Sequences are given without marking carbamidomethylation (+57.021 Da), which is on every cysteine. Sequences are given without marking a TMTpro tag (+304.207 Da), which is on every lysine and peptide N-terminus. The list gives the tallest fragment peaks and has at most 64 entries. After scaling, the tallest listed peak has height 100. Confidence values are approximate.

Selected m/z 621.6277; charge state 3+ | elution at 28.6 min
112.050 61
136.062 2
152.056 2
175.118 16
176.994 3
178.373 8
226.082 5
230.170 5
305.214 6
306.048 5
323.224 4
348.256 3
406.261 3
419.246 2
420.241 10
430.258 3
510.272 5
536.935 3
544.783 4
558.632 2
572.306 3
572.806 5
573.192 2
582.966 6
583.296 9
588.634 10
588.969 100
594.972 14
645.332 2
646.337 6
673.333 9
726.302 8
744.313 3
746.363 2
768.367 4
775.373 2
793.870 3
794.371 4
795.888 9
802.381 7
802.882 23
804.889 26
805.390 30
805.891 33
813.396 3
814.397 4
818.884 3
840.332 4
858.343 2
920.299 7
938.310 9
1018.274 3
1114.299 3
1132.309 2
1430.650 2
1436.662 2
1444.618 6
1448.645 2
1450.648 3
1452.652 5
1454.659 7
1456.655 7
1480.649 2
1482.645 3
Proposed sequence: DQES(ph)CHKDR - 0.99
Molecular formula: C60[13C]14H122N19[15N]4O28PS | Intensity explained: 30% | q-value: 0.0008 | Protein's organism: Mus musculus | Precursor neutral mass: 1861.861 Da
Annotated peaks:
175.118 → y1
430.258 → y4 2+
510.272 → y5 2+
420.241 → b1
544.783 → y6-H3PO4 2+
673.333 → y8-H3PO4 2+
746.363 → b4-H3PO4
795.888 → b8-H3PO4 2+
588.969 → precursor-H3PO4 3+
305.214 → tag ion

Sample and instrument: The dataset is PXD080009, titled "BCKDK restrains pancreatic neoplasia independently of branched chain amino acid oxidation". The sample under study is from Mus musculus. Conditions of this sample: material: pancreas tissue; extract: phosphopeptide enrichment (Fe-NTA). The sample was digested using trypsin. The spectra come from Orbitrap Fusion Lumos, and fragmentation was by HCD.